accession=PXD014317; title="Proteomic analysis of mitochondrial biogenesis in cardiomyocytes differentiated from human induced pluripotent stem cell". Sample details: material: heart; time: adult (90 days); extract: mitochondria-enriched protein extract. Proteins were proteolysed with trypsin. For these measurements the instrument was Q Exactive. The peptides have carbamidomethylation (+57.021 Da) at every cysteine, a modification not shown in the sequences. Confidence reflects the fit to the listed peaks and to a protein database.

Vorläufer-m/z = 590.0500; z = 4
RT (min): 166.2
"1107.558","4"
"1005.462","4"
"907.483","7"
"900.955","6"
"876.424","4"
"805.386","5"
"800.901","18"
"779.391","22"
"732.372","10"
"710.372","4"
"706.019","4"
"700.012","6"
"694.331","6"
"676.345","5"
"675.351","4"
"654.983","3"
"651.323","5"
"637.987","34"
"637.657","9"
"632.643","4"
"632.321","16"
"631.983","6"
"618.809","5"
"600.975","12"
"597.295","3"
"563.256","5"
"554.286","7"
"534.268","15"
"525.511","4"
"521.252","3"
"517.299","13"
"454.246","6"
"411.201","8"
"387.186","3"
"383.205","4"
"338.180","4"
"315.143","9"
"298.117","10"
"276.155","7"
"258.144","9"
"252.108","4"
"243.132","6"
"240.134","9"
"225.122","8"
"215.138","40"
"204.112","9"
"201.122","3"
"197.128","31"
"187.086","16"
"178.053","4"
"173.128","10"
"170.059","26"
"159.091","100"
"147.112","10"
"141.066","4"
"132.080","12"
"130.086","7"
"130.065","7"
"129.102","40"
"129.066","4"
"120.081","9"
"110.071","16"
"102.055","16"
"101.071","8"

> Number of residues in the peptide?
19 residues long.

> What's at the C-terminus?
Lysine [K].

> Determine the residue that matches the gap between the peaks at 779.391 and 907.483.
With a residue mass of 128.095, lysine (K) matches the gap of 128.092.

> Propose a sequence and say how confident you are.
ELWQSIHNLEAEKFDLQEK
How sure: 99%

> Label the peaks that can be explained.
{"y1": 147.112, "y2": 276.155, "y4": 517.299, "y5": 632.321, "y6": 779.391, "y7": 907.483, "y7^2": 454.246, "y9": 1107.558, "y9^2": 554.286, "y10^2": 618.809, "y11^2": 675.351, "y12^2": 732.372, "y13^2": 800.901, "y13^3": 534.268, "y15^2": 900.955, "y15^3": 600.975, "b2": 243.132, "y1-H2O": 129.102, "y1-NH3": 130.086, "y2-H2O": 258.144, "y3-NH3": 387.186, "b2-H2O": 225.122, "b3-H2O": 411.201, "b7-H2O": 876.424, "a1": 102.055, "a2": 215.138, "SI-CO internal": 173.128, "SI internal": 201.122, "HN internal": 252.108, "WQ internal": 315.143, "SIH internal": 338.180, "immonium Q": 101.071, "immonium H": 110.071, "immonium F": 120.081, "immonium W": 159.091}